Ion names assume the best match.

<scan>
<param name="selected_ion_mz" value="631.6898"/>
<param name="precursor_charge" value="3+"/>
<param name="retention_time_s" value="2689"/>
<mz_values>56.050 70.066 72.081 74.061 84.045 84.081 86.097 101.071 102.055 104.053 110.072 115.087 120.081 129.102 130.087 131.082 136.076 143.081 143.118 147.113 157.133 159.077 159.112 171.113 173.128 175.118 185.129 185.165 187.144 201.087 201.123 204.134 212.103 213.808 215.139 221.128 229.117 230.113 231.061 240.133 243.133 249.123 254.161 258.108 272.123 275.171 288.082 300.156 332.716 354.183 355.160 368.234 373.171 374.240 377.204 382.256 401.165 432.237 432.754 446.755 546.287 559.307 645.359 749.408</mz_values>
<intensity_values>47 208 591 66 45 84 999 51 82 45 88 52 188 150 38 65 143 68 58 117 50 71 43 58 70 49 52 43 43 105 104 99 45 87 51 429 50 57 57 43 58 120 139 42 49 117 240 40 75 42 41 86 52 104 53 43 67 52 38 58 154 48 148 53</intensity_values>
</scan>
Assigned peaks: y1 +K (147.113) | y1^2 (74.061) | y2 +G (204.134) | y3 +A (275.171) | y4 +V (374.240) | y6 +GD (546.287) | y7 +V (645.359) | b2 +RP (254.161) | b3 +K (382.256) | b8^2 (446.755) | y1-H2O (129.102) | y1-NH3 (130.087) | b11-H2O^2 (559.307) | internal VA-CO (143.118) | internal VA (171.113) | internal SI-CO (173.128) | internal AE (201.087) | internal SI (201.123) | internal PN (212.103) | internal EV (229.117) | internal VGD (272.123) | internal VAE (300.156) | internal EVGS (373.171) | immonium P (70.066) | immonium V (72.081) | immonium E-H2O (84.045) | immonium K-NH3 (84.081) | immonium L/I (86.097) | immonium E (102.055)
ID: RPKPNVAEVGSIVGDVAGK
Assignment confidence: very strong
Mods: none; Monoisotopic mass: 1892.0480 Da; Mass error: -0.2 ppm; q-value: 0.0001; Protein: Ribose-phosphate pyrophosphokinase (prsA, A0A3F3HGJ3); Location: 201-219; Protein's organism: Fructobacillus tropaeoli; Observed mass: 1892.048 Da; Order not fixed by the main ion series: R1-P2, P4-E8, V9-I12, G14-D15

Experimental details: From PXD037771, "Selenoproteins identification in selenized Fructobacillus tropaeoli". Source species: Fructobacillus tropaeoli. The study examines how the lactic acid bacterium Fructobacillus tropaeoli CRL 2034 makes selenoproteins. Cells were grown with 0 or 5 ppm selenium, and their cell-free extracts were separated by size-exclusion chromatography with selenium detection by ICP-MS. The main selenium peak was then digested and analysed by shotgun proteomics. The sample: strain: CRL 2034; material: cell-free extract; medium: MRSf; time: 24 h growth; extract: size-exclusion chromatography selenium peak fraction, trypsin digest. The proteins were cleaved with trypsin. Fragment spectra were generated by HCD and measured on Q Exactive HF.